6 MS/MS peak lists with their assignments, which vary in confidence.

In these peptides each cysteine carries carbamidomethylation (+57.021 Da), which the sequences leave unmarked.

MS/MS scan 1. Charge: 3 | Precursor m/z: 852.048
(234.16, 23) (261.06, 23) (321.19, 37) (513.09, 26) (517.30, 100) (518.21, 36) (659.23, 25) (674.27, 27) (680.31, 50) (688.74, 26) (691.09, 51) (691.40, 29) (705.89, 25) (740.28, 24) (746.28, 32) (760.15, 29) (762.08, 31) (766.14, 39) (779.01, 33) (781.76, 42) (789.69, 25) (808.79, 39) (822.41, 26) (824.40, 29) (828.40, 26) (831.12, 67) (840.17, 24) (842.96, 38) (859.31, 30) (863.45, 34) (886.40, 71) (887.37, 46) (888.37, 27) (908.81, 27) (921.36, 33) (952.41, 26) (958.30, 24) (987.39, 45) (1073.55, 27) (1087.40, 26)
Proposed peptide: M[+15.9949]SPATFINAMTGPDCTYYPVSSK [fair]; or MSPATFINAM[+15.9949]TGPDCTYYPVSSK [speculative]
The fragments leave the site open.
Protein: Peptidase M16C associated (Tery_1179, Q116N7)
Neutral mass: 2553.122 Da
Assignments (best match): 234.16 -> y2; 321.19 -> y3; 517.30 -> y5; 680.31 -> y6; 952.41 -> y17^2; 1087.40 -> y9-NH3; 746.28 -> b7-H2O; 659.23 -> y11^2 or b13-H2O^2; 518.21 -> y5 13C

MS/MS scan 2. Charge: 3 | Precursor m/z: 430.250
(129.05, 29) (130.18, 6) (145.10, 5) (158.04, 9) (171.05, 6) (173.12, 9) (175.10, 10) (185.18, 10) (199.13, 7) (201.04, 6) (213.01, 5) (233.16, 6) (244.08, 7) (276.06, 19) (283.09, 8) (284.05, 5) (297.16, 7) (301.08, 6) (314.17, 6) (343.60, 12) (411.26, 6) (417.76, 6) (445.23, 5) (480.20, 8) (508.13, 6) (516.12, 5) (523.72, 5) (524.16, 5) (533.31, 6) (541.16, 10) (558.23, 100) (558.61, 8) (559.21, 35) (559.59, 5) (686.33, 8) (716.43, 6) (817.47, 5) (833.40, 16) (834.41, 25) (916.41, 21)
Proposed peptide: SGVVIFKPGQTR [firm]
Modified residues: none
Molecular formula: C58H97N17O16
Intensity explained: 42%
Protein: Na-Ca exchanger/integrin-beta4 (Tery_4498, Q10W90)
Neutral mass: 1287.728 Da
Stretches of unproven order: S1-G2, V4-I5, P8-Q10
Assignments: 175.10 -> y1; 276.06 -> y2; 558.23 -> y5; 686.33 -> y6; 343.60 -> y6^2; 833.40 -> y7; 145.10 -> b2; 244.08 -> b3; 158.04 -> y1-NH3; 541.16 -> y5-NH3

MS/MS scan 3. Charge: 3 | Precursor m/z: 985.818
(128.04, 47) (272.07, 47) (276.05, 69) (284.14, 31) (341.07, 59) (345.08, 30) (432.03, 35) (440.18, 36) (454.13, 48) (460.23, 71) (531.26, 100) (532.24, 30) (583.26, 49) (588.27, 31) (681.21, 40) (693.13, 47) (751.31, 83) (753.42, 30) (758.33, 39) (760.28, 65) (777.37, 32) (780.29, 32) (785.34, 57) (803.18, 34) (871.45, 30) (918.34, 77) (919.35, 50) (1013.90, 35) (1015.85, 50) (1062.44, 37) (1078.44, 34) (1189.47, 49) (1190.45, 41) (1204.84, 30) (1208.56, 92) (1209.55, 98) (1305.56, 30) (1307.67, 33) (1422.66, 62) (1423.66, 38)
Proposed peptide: [+42.0106]-IQPENIENSSDKDM[+15.9949]SNHSLNIATVIK [good]
Modified residues: acetylation on the N-terminus and oxidation on M14
Molecular formula: C123H203N35O47S
Intensity explained: 29%
Protein: histidine kinase (Tery_3575, Q10YL5)
Neutral mass: 2954.432 Da
Stretches of unproven order: I1-Q2, P3-K12, D13-S15, N16-S18, N20-I21, T23-K26
Assignments: 460.23 -> y4; 531.26 -> y5; 758.33 -> y7; 871.45 -> y8; 1209.55 -> y11; 780.29 -> y14^2; 284.14 -> b2; 341.07 -> y3-H2O; 1204.84 -> b21-NH3^2; 128.04 -> a1; 532.24 -> y5 13C

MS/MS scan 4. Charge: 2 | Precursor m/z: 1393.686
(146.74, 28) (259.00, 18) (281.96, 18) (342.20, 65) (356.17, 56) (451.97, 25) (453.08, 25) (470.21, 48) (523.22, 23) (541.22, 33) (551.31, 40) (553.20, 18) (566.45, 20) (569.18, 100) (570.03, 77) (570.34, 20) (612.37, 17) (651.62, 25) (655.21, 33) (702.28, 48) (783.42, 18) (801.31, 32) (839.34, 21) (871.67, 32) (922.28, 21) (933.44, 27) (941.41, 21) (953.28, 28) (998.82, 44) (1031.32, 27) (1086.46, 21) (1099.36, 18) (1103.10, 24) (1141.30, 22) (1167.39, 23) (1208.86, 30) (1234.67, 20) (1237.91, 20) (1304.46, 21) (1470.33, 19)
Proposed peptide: [-17.0265]-QTEQVMANLEAILTEANTNWSNVVK [tentative]
Neutral mass: 2785.357 Da
Assignments: 342.20 -> b3; 470.21 -> b4; 569.18 -> b5; 453.08 -> b4-NH3; 551.31 -> b5-H2O; 541.22 -> a5; 1099.36 -> a10

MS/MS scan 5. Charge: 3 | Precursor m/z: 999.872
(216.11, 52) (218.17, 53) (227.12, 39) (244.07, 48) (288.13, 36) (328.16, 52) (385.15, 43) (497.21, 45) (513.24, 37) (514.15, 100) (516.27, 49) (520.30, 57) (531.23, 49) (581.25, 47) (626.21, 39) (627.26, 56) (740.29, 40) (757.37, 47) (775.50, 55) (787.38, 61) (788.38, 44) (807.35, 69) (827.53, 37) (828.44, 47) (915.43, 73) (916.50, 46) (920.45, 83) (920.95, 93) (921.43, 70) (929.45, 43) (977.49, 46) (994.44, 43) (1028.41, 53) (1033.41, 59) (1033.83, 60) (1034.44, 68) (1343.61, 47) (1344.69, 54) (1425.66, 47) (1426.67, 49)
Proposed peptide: QDTGELLGVHIIGLHASDLIQEAANAIAK [good]
Modified residues: none
Molecular formula: C131H217N37O43
Intensity explained: 45%
Protein: Dihydrolipoyl dehydrogenase (Tery_3171, Q10ZM5)
Neutral mass: 2996.594 Da
Stretches of unproven order: Q1-D2, T3-E5, G8-A16, S17-D18, E22-A24, N25-I27
Assignments: 218.17 -> y2; 516.27 -> y5; 787.38 -> y8; 915.43 -> y9; 1028.41 -> y10; 1343.61 -> y13; 244.07 -> b2; 531.23 -> b5; 757.37 -> b7; 929.45 -> b18^2; 1426.67 -> b28^2; 514.15 -> b5-NH3; 626.21 -> b6-H2O; 627.26 -> b6-NH3; 740.29 -> b7-NH3; 216.11 -> a2; 828.44 -> b16^2 or b24^3; 916.50 -> y9 13C

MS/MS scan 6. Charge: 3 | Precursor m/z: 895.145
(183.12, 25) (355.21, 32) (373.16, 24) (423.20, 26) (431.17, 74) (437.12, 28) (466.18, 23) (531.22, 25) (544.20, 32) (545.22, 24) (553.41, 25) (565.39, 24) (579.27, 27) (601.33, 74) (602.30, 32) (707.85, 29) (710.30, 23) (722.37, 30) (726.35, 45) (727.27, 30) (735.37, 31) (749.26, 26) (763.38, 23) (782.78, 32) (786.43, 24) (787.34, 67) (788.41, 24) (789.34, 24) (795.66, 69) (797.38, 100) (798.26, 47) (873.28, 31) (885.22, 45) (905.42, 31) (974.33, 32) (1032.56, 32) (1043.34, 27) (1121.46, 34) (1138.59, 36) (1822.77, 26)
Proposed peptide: LQLLGAEHPDVATSLNNLAFLYQR [good]
Modified residues: none
Molecular formula: C121H191N33O36
Intensity explained: 24%
Protein: TPR repeat (Tery_0977, Q117G6)
Neutral mass: 2682.413 Da
Stretches of unproven order: L1-L3, L4-L15, N16-L18, Y22-R24
Assignments: 466.18 -> y3; 579.27 -> y4; 726.35 -> y5; 797.38 -> y6; 1138.59 -> y9; 355.21 -> b3; 707.85 -> b14-H2O^2; 798.26 -> y6 13C

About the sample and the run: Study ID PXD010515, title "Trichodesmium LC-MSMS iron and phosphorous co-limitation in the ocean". In terms of species, the sample is from Trichodesmium erythraeum IMS101. The sample: strain: IMS101. The enzyme used for digestion was trypsin. Spectrometer: Orbitrap Fusion. Fragment m/z values are accurate only to about 0.5.